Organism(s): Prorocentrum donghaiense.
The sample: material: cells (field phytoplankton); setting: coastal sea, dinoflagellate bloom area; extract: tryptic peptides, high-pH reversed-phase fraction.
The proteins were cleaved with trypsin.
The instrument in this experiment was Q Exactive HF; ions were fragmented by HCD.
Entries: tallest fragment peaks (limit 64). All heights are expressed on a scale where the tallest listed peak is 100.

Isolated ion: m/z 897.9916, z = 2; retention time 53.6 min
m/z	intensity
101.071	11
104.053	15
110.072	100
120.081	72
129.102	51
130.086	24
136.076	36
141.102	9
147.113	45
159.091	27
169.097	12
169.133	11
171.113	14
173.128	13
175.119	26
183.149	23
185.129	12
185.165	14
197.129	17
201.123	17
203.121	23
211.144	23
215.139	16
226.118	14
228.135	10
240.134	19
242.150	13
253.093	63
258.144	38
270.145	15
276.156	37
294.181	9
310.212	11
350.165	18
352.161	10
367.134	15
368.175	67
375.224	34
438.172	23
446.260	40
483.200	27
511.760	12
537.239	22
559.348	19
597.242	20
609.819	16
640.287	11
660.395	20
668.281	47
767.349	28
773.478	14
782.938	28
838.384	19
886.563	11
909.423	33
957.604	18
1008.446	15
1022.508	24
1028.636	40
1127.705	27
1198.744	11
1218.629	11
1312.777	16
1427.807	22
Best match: MVHDNAVAALLTLAVEK (almost certain, 99%)
Modifications: none
Explained intensity: 74%
Cleavages seen: 15 of 16
Source protein: HEAT repeat-containing protein 1 (PCOR1329_LOCUS13806, A0ABN9QPJ9)
Residues whose order the peaks leave open: M1-V2
Fragment assignments: {"104.053": "imm. M", "110.072": "imm. H", "129.102": "y1-H2O", "130.086": "y1-NH3", "147.113": "y1", "171.113": "int(AV)", "185.129": "int(AL)", "197.129": "int(LT-H2O)", "203.121": "a2", "215.139": "int(LT)", "242.150": "int(AVA)", "253.093": "int(HD)", "258.144": "y2-H2O", "276.156": "y2", "350.165": "b3-H2O", "352.161": "int(VHD)", "367.134": "int(HDN)", "368.175": "b3", "375.224": "y3", "438.172": "int(HDNA)", "446.260": "y4", "483.200": "b4", "511.760": "b10(2+)", "559.348": "y5", "597.242": "b5", "609.819": "b12-H2O(2+)", "640.287": "a6", "660.395": "y6", "668.281": "b6", "767.349": "b7", "773.478": "y7", "782.938": "y15(2+)", "838.384": "b8", "886.563": "y8", "909.423": "b9", "957.604": "y9", "1022.508": "b10", "1028.636": "y10", "1127.705": "y11", "1198.744": "y12", "1218.629": "b12-H2O", "1312.777": "y13", "1427.807": "y14"}